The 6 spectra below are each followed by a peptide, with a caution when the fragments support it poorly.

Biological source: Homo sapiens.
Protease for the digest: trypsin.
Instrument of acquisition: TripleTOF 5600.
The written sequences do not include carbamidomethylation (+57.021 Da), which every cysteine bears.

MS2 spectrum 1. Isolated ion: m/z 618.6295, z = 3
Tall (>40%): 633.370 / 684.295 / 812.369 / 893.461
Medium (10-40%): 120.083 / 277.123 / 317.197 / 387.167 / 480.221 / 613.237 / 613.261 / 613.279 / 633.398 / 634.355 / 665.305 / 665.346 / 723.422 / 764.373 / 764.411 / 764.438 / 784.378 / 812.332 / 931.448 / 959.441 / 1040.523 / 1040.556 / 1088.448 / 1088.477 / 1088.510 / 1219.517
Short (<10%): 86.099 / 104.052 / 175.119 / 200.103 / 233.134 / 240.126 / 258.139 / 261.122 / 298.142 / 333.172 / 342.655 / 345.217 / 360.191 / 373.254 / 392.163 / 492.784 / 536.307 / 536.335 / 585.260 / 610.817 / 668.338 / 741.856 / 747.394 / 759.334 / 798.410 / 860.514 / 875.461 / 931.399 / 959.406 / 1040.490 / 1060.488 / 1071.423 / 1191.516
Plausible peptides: {"SSAFGSFQFVMKMVCK": "tentative, 45%", "DVAQCHLHHENPALGR": "doubtful, 5%", "another sequence or form": "tentative, 50%"}
The evidence is split between these peptides.
Measured neutral mass: 1852.867 Da
Peak labels (top candidate): {"812.369": "b8", "684.295": "b7", "120.083": "imm(F)", "959.441": "b9", "665.346": "y5", "1040.490": "b10-H2O", "104.052": "imm(M)", "333.172": "y5++"}

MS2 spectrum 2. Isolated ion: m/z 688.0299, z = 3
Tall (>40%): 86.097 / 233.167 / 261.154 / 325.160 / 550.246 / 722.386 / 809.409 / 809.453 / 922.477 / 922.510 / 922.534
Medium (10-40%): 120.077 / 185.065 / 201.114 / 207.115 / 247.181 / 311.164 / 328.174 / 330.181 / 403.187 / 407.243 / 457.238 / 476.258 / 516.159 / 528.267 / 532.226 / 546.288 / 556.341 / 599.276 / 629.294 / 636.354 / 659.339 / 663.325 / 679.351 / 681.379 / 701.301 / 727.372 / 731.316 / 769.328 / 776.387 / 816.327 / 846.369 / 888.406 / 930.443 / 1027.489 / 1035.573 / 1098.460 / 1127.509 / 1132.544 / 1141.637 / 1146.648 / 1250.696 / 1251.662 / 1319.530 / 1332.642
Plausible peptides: {"FLSVSFMSQLLSSNNFLK": "fairly confident, 90%"}
Modifications: none
Formula: C95H148N22O27S
Precursor error: +3.6 ppm
Backbone bonds with an ion: 6 of 17
Species: Homo sapiens
Measured neutral mass: 2061.068 Da
Residues the ladder does not order: F1-M7, S8-Q9, S13-N14, N15-K18
Peak labels: {"809.409": "y7", "922.510": "y8", "86.097": "imm(L/I)", "233.167": "a2", "261.154": "y4++", "722.386": "y6", "1250.696": "y11", "330.181": "b3-H2O", "1035.573": "y9", "1027.489": "b9"}

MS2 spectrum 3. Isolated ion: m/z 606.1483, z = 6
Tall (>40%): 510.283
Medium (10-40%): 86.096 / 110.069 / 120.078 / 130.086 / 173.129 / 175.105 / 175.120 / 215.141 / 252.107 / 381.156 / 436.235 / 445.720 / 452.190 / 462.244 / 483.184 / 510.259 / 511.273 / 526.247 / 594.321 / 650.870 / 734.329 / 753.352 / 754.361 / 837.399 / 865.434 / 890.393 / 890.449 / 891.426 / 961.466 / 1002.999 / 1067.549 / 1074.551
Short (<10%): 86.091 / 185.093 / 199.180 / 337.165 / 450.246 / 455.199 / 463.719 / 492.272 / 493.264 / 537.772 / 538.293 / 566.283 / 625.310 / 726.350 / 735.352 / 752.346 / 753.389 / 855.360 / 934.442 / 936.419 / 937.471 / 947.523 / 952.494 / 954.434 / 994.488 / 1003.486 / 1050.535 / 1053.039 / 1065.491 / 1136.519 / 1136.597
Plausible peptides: {"TTANNDHTVLSLACAGGHLAVVELLLAHGADPTHR": "fairly confident, 90%"}
Modifications: only the fixed ones
Formula: C155H251N49O50S
Precursor error: +3.7 ppm
Backbone bonds with an ion: 12 of 34
Species: Homo sapiens
Measured neutral mass: 3630.846 Da
Residues the ladder does not order: T1-T8, L10-A20, V21-E23, G29-A30, P32-H34
Peak labels: {"510.283": "y4", "1074.551": "y10", "961.466": "y9", "86.096": "imm(L/I)", "594.321": "y11++", "753.352": "y7", "110.069": "imm(H)", "381.156": "int HGAD", "650.870": "y12++", "175.105": "a2", "1002.999": "b20++", "175.120": "y1", "445.720": "y8++", "625.310": "y5", "337.165": "int AHGA", "493.264": "y4-NH3", "735.352": "y7-H2O", "185.093": "b2-H2O", "936.419": "b9-H2O", "537.772": "y10++", "1136.519": "b11-H2O", "954.434": "b9", "492.272": "y4-H2O", "994.488": "b20-NH3++", "855.360": "b8"}

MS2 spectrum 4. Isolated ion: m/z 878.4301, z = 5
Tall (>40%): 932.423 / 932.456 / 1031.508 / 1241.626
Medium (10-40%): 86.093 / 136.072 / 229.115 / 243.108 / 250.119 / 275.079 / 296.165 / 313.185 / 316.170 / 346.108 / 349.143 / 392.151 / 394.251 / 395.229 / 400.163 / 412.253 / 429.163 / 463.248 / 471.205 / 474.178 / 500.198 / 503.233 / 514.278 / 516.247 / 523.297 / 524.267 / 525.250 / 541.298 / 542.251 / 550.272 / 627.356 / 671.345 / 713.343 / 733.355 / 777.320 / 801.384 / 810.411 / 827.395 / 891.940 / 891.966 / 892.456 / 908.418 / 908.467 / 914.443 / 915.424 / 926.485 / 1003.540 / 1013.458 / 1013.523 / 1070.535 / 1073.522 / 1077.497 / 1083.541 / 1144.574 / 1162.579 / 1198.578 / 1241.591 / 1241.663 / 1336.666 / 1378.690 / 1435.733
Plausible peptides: {"QALVEFEDVLGACNAVNYAADNQIYIAGHPAFVNYSTSQK": "fairly confident, 90%"}
Modifications: only the fixed ones
Formula: C195H291N51O63S
Precursor error: +6.5 ppm
Backbone bonds with an ion: 17 of 39
Species: Homo sapiens
Measured neutral mass: 4387.114 Da
Residues the ladder does not order: Q1-L3, F6-D8, G11-V16, N17-A19, A20-I24, I26-G28, P30-A31, F32-V33, T37-K40
Peak labels: {"1241.626": "y11", "932.423": "b8", "1031.508": "b9", "412.253": "b4", "313.185": "b3", "1144.574": "b10", "541.298": "b5", "1162.579": "y21++", "550.272": "y5", "827.395": "y7", "1073.522": "y9", "524.267": "b5-NH3", "395.229": "b4-NH3", "275.079": "int CN", "915.424": "b8-NH3", "914.443": "b8-H2O", "296.165": "b3-NH3", "523.297": "b5-H2O", "1378.690": "y12", "891.940": "y16++", "713.343": "y6", "243.108": "int NQ", "671.345": "b6-NH3", "810.411": "y15++", "229.115": "int VE", "1336.666": "y24++", "463.248": "y4", "394.251": "b4-H2O"}

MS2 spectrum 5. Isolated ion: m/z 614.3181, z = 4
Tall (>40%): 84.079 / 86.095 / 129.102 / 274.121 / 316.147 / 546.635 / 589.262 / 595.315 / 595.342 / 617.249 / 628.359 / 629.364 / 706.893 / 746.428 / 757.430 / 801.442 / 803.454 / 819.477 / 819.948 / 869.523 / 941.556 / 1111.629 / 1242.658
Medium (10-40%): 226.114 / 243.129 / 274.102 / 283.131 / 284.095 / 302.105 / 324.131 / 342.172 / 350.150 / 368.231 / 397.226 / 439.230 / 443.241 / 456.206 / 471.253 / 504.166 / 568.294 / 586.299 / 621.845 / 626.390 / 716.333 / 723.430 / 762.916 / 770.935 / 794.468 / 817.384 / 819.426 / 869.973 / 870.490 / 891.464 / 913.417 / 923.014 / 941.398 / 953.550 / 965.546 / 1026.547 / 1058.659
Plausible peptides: {"DWSDLVTPQGIMGIFAKPDHVK": "fairly confident, 90%"}
Modifications: none
Formula: C112H172N28O32S
Precursor error: +0.8 ppm
Backbone bonds with an ion: 8 of 21
Species: Homo sapiens
Measured neutral mass: 2453.243 Da
Residues the ladder does not order: D1-D4, P8-Q9, G10-I11, G13-K17, P18-K22
Peak labels: {"617.249": "b5", "274.121": "a2", "706.893": "y13++", "86.095": "imm(L/I)", "595.315": "y5", "129.102": "y1-H2O", "546.635": "y15+++", "1111.629": "y10", "1242.658": "y11", "589.262": "a5", "716.333": "b6", "869.973": "y16++", "350.150": "int PDH", "504.166": "b4", "621.845": "y11++", "817.384": "b7"}

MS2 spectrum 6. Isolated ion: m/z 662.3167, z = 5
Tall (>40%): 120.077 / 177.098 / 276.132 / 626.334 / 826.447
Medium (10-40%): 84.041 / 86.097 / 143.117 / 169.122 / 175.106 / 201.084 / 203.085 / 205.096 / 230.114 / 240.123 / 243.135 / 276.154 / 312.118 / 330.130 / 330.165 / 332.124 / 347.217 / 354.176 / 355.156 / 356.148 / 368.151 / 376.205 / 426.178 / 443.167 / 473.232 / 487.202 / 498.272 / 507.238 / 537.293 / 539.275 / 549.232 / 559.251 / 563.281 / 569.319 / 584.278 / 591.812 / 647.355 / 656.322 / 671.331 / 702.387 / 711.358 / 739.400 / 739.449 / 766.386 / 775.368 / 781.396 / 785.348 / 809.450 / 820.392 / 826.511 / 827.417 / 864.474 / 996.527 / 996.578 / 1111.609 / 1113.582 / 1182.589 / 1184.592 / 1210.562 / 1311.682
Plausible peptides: {"GFAVLEYETAEMAEEAQQQADGLSLGGSHLR": "fairly confident, 90%"}
Modifications: none
Formula: C141H219N39O51S
Precursor error: +0.3 ppm
Backbone bonds with an ion: 8 of 30
Species: Homo sapiens
Measured neutral mass: 3306.547 Da
Residues the ladder does not order: G1-F2, V4-E11, A13-Q19, A20-L23, S24-L25, G27-R31
Peak labels: {"626.334": "y6", "826.447": "y8", "276.132": "b3", "205.096": "b2", "1210.562": "b11", "711.358": "y14-NH3++", "276.154": "y8+++", "86.097": "imm(L/I)", "591.812": "y12++", "569.319": "y5", "330.130": "int AEE", "656.322": "y19+++", "312.118": "int AEE-H2O", "332.124": "int AEM"}